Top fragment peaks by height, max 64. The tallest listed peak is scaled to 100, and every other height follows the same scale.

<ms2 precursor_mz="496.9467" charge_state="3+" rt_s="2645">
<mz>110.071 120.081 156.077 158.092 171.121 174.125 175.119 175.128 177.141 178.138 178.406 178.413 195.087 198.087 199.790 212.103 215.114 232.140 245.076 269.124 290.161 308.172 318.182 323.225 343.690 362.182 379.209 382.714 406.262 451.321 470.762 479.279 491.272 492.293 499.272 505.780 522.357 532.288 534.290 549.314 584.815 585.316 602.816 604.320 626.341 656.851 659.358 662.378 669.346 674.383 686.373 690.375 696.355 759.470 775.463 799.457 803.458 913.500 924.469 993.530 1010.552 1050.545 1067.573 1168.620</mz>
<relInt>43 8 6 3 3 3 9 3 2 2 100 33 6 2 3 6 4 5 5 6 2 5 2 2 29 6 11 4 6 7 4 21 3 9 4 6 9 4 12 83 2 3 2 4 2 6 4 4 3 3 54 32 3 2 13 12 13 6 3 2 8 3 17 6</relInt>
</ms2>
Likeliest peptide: unidentified

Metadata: Taxonomy: Homo sapiens. The sample: strain: HCT116; material: cell lysate; extract: soluble fraction after 48-58 °C heat gradient; multiplexed treatments: water control, O-acetyl-ADP-ribose, ADP-ribose, nicotinamide, NAD, AMP (1 mM each). Proteolytic enzyme: trypsin. Peptides were fragmented with HCD and the spectra were recorded on Orbitrap Fusion Lumos.